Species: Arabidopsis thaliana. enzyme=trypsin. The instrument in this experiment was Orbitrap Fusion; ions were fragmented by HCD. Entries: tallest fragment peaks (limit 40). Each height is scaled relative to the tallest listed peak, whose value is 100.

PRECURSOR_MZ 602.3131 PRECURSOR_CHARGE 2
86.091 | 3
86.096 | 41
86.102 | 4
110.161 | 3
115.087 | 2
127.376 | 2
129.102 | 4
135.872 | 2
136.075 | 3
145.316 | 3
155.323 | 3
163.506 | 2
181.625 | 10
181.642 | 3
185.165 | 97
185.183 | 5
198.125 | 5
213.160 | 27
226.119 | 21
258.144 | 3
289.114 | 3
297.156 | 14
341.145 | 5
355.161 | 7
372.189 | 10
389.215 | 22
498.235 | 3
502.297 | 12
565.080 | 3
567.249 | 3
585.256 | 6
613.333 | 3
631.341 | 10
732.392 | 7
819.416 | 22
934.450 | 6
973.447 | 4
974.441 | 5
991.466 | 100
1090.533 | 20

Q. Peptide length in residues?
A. 11 amino acid residues.

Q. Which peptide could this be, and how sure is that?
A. IVGDSTEINQK [almost certain, 99%]

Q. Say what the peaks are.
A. [(86.096, "imm L/I"), (129.102, "y1-H2O"), (185.165, "a2"), (213.160, "b2"), (258.144, "y2-NH3"), (372.189, "y3-NH3"), (389.215, "y3"), (502.297, "y4"), (613.333, "y5-H2O"), (631.341, "y5"), (732.392, "y6"), (819.416, "y7"), (934.450, "y8"), (973.447, "y9-H2O"), (974.441, "y9-NH3"), (991.466, "y9"), (1090.533, "y10")]

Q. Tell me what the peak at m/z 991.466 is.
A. The ion y9 accounts for m/z 991.466: the last 9 residues (GDSTEINQK), charge 1+.

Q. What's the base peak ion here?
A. Peak at m/z 991.466, assigned y9: the last 9 residues (GDSTEINQK), charge 1+.

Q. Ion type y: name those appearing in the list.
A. y3, y4, y5, y6, y7, y8, y9 and y10.

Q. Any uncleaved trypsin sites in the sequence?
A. No.